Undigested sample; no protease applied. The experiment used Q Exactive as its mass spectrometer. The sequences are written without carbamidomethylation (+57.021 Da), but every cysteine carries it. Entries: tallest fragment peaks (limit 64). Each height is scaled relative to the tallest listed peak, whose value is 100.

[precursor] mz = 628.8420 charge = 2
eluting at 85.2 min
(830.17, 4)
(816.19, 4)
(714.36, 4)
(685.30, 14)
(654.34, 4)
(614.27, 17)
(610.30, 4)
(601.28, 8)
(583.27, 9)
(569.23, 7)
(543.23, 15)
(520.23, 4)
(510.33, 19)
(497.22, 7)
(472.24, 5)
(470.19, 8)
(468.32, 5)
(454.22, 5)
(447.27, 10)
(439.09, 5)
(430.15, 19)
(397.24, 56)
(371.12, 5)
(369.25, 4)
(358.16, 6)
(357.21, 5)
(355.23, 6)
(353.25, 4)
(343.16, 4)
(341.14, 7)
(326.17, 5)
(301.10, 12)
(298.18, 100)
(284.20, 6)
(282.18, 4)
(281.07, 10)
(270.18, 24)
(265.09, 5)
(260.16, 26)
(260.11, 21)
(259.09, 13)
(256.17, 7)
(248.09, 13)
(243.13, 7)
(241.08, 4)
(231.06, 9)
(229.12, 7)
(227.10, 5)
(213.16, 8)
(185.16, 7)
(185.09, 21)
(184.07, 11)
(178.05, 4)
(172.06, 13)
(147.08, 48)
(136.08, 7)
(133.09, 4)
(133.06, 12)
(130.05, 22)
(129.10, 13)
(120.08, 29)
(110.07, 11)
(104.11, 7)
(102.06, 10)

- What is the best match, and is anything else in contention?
  [Acetyl]-AALVLEDGSVLQ (almost certain, 99%)

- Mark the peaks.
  {"immonium E": 102.06, "y1-NH3": 130.05, "y1": 147.08, "b2": 185.09, "internal LV-CO": 185.16, "internal LV": 213.16, "y2-NH3": 243.13, "y2": 260.16, "a3": 270.18, "internal ALV": 284.20, "b3": 298.18, "internal GSVL": 357.21, "internal LED": 358.16, "a4": 369.25, "b4": 397.24, "b5": 510.33, "y6-NH3": 601.28}

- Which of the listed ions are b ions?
  b2, b3, b4 and b5.

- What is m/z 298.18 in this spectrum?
  m/z 298.18 = b3; the first 3 residues (AAL), charge 1+.

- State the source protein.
  Multifunctional protein CAD (Cad, B2RQC6), residues 2 to 13.

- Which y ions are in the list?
  y1 and y2.